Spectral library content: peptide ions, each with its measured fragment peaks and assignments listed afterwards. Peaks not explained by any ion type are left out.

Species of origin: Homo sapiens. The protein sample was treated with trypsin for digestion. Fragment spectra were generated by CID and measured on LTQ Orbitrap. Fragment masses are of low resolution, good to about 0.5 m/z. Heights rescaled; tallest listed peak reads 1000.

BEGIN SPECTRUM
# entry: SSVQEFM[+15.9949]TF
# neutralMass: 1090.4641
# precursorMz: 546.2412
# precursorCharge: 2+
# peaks
536.8|1000 [p-H2O++]
926.3|540 [b8]
678.4|283 [b6]
414.2|219 [y3]
690.2|138 [y5]
561.3|136 [y4]
402.0|116 [b4]
END SPECTRUM
ID confidence: near certain